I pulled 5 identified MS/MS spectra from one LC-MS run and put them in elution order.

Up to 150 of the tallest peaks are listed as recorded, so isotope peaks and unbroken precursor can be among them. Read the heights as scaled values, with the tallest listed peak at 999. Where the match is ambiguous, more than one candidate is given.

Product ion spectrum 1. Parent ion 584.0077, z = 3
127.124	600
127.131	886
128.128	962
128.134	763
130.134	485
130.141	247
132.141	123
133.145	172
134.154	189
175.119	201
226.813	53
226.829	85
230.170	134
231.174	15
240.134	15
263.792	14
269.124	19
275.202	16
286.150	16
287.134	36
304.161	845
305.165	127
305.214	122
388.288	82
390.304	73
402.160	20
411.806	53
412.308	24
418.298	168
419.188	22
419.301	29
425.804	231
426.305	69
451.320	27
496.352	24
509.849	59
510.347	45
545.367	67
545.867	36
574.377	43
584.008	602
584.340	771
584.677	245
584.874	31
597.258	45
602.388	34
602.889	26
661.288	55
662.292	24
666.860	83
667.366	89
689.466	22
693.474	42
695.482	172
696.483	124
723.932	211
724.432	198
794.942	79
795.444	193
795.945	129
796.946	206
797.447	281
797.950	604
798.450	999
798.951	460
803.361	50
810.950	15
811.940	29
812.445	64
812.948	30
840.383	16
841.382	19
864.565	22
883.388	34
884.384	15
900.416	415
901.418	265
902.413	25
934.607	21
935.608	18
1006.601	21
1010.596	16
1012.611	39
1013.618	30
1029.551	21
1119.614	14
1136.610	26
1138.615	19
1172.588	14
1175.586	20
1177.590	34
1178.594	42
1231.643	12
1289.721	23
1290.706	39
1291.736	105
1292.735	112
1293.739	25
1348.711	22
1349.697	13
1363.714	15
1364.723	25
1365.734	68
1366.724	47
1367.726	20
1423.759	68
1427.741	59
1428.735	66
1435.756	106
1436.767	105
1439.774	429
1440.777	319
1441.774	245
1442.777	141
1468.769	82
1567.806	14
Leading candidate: (tmtpro)-LK(tmtpro)PAAGGQDER, probability 99%
PTMs: a TMTpro tag on the N-terminus and a TMTpro tag on K2
Monoisotopic mass: 1749.0030 Da
Cleavages seen: 9 of 10
Fragment matches:
- reporter ion, 128.13
- reporter ion, 127.13
- y2, 304.16
- precursor 3+ 13C, 584.34
- reporter ion, 128.13
- precursor 3+, 584.01
- reporter ion, 127.12
- reporter ion, 130.13
- y9, 900.42
- y9 13C, 901.42
- reporter ion, 130.14
- precursor 3+ 13C2, 584.68
- b2 2+, 425.80
- b9 2+, 723.93
- y1, 175.12
- b9 2+ 13C, 724.43
- reporter ion, 134.15
- reporter ion, 133.15
- b1, 418.30
- y2 13C, 305.17
- reporter ion, 132.14
- cleaved tag, 305.21
- y10 2+ 13C, 667.37
- y10 2+, 666.86
- a1, 390.30
- b2 2+ 13C, 426.31
- b5 2+, 545.37
- b4 2+, 509.85
- y6, 661.29
- y8, 803.36
- b4 2+ 13C, 510.35
- b5 2+ 13C, 545.87
- y2-NH3, 287.13
- b7 2+, 602.39
- y9-NH3, 883.39
- b1 13C, 419.30
- b7 2+ 13C, 602.89
- y9 13C2, 902.41
- y6 13C, 662.29
- y3, 419.19
- y3-NH3, 402.16
- y2-H2O, 286.15
- y9-NH3 13C, 884.38
- int. PAA, 240.13

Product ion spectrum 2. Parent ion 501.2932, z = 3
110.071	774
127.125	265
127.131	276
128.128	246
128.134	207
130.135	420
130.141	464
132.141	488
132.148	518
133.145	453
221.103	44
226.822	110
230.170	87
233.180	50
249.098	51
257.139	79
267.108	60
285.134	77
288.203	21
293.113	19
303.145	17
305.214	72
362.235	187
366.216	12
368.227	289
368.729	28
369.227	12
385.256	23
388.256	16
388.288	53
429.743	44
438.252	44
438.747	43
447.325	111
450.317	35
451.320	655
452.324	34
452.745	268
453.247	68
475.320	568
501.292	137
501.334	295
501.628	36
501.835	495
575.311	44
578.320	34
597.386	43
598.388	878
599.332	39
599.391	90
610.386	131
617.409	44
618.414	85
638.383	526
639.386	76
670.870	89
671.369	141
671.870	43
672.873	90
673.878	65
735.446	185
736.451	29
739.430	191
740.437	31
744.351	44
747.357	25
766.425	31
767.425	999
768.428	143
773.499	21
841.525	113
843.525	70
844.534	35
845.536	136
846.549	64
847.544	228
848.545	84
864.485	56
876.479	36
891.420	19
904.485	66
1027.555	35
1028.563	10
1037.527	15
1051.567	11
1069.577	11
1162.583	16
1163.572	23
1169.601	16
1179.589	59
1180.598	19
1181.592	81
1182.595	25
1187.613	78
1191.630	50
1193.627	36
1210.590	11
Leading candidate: (tmtpro)-GLYEHFK(tmtpro), probability 99%
PTMs: a TMTpro tag on the N-terminus and a TMTpro tag on K7
Monoisotopic mass: 1500.8586 Da
Cleavages seen: 6 of 6
Fragment matches:
- b4, 767.43
- y2, 598.39
- Imm-H, 110.07
- y1, 451.32
- b2, 475.32
- b3, 638.38
- reporter ion, 132.15
- reporter ion, 132.14
- reporter ion, 130.14
- reporter ion, 133.15
- reporter ion, 130.14
- y3 2+, 368.23
- reporter ion, 127.13
- b5 2+, 452.75
- reporter ion, 127.13
- reporter ion, 128.13
- reporter ion, 128.13
- a4, 739.43
- b1, 362.24
- y3, 735.45
- b4 13C, 768.43
- precursor 3+, 501.29
- a3, 610.39
- a2, 447.33
- y2 13C, 599.39
- int. HF-CO, 257.14
- int. HF, 285.13
- b3 13C, 639.39
- cleaved tag, 305.21
- b5 2+ 13C, 453.25
- b5, 904.49
- int. EH, 267.11
- y4, 864.49
- int. EH-H2O, 249.10
- precursor 3+ 13C, 501.63
- y5, 1027.56
- y1 13C, 452.32
- a4 13C, 740.44
- y3 13C, 736.45
- y3 2+ 13C, 368.73
- int. YE, 293.11
- y3 2+ 13C2, 369.23
- y5 13C, 1028.56

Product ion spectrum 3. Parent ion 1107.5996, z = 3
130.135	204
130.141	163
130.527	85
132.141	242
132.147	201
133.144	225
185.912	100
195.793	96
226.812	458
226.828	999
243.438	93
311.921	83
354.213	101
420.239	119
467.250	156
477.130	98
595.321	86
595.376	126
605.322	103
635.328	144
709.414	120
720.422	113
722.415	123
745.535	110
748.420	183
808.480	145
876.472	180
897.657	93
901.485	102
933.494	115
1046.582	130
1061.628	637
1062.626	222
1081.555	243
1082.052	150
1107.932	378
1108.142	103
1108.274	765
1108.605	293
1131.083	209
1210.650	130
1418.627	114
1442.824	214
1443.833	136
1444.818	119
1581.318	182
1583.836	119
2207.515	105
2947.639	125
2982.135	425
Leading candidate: (tmtpro)-DSQIQGLYFVGAGTHPGAGVPGVVNSGK(tmtpro), probability 90%
PTMs: a TMTpro tag on the N-terminus and a TMTpro tag on K28
Monoisotopic mass: 3319.7810 Da
Cleavages seen: 12 of 27
Fragment matches:
- y8, 1061.63
- reporter ion, 132.14
- reporter ion, 133.14
- y8 13C, 1062.63
- y13, 1442.82
- reporter ion, 130.14
- reporter ion, 132.15
- b4, 748.42
- b5, 876.47
- reporter ion, 130.14
- y5, 808.48
- b3, 635.33
- y13 13C, 1443.83
- b7, 1046.58
- y3, 595.38
- y4, 709.41
- b12, 1583.84
- b1, 420.24
- b6, 933.49
- a4, 720.42

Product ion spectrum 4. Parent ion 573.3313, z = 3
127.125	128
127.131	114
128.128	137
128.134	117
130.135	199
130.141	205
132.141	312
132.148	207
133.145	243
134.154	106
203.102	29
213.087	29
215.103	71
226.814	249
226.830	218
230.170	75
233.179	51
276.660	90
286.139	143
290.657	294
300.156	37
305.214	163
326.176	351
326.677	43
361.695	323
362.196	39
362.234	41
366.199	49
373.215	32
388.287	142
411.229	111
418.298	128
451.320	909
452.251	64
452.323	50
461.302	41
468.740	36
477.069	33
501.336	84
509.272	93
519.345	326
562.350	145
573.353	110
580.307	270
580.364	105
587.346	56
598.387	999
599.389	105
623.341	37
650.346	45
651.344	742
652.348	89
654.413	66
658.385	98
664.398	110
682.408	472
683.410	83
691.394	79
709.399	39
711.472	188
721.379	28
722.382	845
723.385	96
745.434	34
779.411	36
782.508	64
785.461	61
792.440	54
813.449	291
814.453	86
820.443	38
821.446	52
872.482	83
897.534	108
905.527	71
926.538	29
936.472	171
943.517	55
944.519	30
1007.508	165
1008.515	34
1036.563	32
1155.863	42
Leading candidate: (tmtpro)-M(ox)GAAAVDALFK(tmtpro), probability 99%
PTMs: a TMTpro tag on the N-terminus, oxidation on M1 and a TMTpro tag on K11
Monoisotopic mass: 1716.9730 Da
Cleavages seen: 10 of 10
Fragment matches:
- y2, 598.39
- y1, 451.32
- b5, 722.38
- b4, 651.34
- reporter ion, 132.14
- b3, 580.31
- reporter ion, 133.15
- reporter ion, 132.15
- reporter ion, 130.14
- reporter ion, 130.14
- y3, 711.47
- b7, 936.47
- b8, 1007.51
- cleaved tag, 305.21
- int. AVD, 286.14
- reporter ion, 128.13
- reporter ion, 127.13
- reporter ion, 128.13
- reporter ion, 127.13
- y5, 897.53
- reporter ion, 134.15
- y2 13C, 599.39
- b5-CH4SO, 658.39
- b5 13C, 723.39
- b2, 509.27
- b4 13C, 652.35
- b7-CH4SO, 872.48
- int. VD, 215.10
- y4, 782.51
- b1, 452.25
- b4-CH4SO, 587.35
- b8-CH4SO, 943.52
- b6, 821.45
- y1 13C, 452.32
- int. DAL, 300.16
- b8 13C, 1008.52
- b8-CH4SO 13C, 944.52

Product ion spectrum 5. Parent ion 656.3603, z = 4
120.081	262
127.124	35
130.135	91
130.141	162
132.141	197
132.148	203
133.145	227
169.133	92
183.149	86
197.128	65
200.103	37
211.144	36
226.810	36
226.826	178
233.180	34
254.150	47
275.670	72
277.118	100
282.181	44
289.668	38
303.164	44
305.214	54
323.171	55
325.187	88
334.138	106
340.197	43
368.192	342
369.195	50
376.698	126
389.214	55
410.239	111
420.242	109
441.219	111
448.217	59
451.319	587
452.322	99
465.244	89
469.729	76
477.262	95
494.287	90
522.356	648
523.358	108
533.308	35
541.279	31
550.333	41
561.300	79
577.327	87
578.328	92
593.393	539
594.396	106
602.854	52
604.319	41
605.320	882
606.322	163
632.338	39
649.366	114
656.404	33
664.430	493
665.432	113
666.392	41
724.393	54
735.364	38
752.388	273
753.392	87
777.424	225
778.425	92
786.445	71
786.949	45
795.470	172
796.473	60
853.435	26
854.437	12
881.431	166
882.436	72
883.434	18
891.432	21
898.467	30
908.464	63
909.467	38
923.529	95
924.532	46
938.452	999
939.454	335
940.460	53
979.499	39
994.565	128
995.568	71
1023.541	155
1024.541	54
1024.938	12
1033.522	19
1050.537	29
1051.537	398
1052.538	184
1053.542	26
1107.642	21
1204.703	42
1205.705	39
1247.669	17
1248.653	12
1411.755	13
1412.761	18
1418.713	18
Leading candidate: (tmtpro)-DGQFEGLPVGNPIAQMAAAK(tmtpro), probability 99%
PTMs: a TMTpro tag on the N-terminus and a TMTpro tag on K20
Monoisotopic mass: 2621.4133 Da
Cleavages seen: 16 of 19
Fragment matches:
- b6, 938.45
- b3, 605.32
- y2, 522.36
- y1, 451.32
- y3, 593.39
- y4, 664.43
- b7, 1051.54
- int. PVGN, 368.19
- b6 13C, 939.45
- b4, 752.39
- Imm-F, 120.08
- reporter ion, 133.15
- reporter ion, 132.15
- reporter ion, 132.14
- b7 13C, 1052.54
- y5, 795.47
- b5, 881.43
- b3 13C, 606.32
- reporter ion, 130.14
- a7, 1023.54
- y7, 994.57
- y4 13C, 665.43
- int. PIAQ, 410.24
- b1, 420.24
- y2 13C, 523.36
- y3 13C, 594.40
- int. FEG, 334.14
- int. FE, 277.12
- y1 13C, 452.32
- y6, 923.53
- b2, 477.26
- int. PVGNPI, 578.33
- int. PV-CO, 169.13
- reporter ion, 130.14
- int. PVGNP, 465.24
- int. NPI, 325.19
- a3, 577.33
- b4 13C, 753.39
- int. LP-CO, 183.15
- b5 13C, 882.44
- y7 13C, 995.57
- y13 2+, 786.45
- int. PV, 197.13
- y5 13C, 796.47
- a4, 724.39
- a7 13C, 1024.54
- cleaved tag, 305.21
- b6 13C2, 940.46
- y9 2+, 602.85
- int. PVGN 13C, 369.20
- int. PVG, 254.15
- y6 13C, 924.53
- y13 2+ 13C, 786.95
- int. PIA, 282.18
- y9, 1204.70
- y9 13C, 1205.71
- b4-NH3, 735.36
- int. AQ, 200.10
- int. LP, 211.14
- reporter ion, 127.12
- int. PIAQM, 541.28
- a5, 853.44
- b7 13C2, 1053.54
- y8, 1107.64
- b7-H2O, 1033.52
- b5 13C2, 883.43
- b11, 1418.71
- a5 13C, 854.44

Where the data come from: Derived from Bdellovibrio bacteriovorus HD100. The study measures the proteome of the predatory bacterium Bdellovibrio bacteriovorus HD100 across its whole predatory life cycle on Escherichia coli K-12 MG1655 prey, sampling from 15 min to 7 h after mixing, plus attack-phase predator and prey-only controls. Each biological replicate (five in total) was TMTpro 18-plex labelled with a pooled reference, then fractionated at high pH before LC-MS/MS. Sample details: strain: HD100 and K-12 MG1655; material: cell pellet; genotype: wild type; medium: Ca/HEPES buffer. Proteins were digested with trypsin. Instrument: Orbitrap Fusion Lumos.